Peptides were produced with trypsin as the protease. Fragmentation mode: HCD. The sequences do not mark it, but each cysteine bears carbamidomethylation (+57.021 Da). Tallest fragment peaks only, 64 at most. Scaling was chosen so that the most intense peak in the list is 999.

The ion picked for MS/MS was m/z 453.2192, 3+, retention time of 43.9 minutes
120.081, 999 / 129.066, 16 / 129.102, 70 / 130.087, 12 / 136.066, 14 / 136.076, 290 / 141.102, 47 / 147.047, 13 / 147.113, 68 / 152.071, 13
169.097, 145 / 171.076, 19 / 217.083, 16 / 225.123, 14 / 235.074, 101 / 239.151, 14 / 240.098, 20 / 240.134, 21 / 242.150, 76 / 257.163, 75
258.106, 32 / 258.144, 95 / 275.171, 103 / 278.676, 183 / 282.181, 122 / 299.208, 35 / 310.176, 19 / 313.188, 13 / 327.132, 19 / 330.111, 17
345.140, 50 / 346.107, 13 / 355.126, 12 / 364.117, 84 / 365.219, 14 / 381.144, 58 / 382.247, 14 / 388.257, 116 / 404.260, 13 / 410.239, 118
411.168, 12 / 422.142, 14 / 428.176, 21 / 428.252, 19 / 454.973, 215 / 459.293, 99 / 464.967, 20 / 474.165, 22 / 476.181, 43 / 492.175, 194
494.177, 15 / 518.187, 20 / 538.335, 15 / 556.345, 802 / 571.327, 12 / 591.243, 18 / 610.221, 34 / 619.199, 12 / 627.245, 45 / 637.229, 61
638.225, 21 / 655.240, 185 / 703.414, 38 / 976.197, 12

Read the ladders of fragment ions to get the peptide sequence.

Precursor record: m/z 453.2192 | charge 3+ | neutral mass 1356.636 Da.

Reading the y ions from the C-terminus, with water plus a proton (19.018) as the start:
y1 147.113: +128.095 = K
y2 275.171: +128.058 = Q
y3 388.257: +113.086 = L/I
y4 459.293: +71.036 = A
y5 556.345: +97.052 = P
y6 703.414: +147.069 = F
From the end of the y ladder to the whole peptide (MH+): 654.23 = a gap, left open

b ions, from the N-terminus, starting at a proton (1.007):
b2 235.074: +234.067 = maybe M(+15.99) + S; order not shown
b3 364.117: +129.043 = E
b4 492.175: +128.058 = Q
b5 655.240: +163.065 = Y

Result: {234.067}EQYFPALQK, incomplete where a mass is shown. Read L as L or I.

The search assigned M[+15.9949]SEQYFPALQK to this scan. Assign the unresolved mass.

- M[+15.9949]S: calculated 234.067, observed 234.067
Total: 1356.638 Da calculated, 1356.636 Da from the precursor.

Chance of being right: 99%
Fragment annotation: 120.081 [imm. F], 129.102 [y1-H2O+], 130.087 [y1-NH3+], 136.076 [imm. Y], 141.102 [PA-CO internal], 147.113 [y1+], 169.097 [PA internal], 171.076 [b2-CH4SO+], 217.083 [SE internal], 235.074 [b2+], 240.098 [EQ-H2O internal], 242.150 [LQ internal], 257.163 [y2-H2O+], 258.106 [EQ internal], 258.144 [y2-NH3+], 275.171 [y2+], 278.676 [y5++], 282.181 [PAL internal], 313.188 [ALQ internal], 327.132 [SEQ-H2O internal], 345.140 [SEQ internal], 346.107 [b3-H2O+], 364.117 [b3+], 388.257 [y3+], 410.239 [PALQ internal], 428.176 [b4-CH4SO+], 459.293 [y4+], 474.165 [b4-H2O+], 492.175 [b4+], 556.345 [y5+], 591.243 [b5-CH4SO+], 627.245 [a5+], 637.229 [b5-H2O+], 655.240 [b5+], 703.414 [y6+]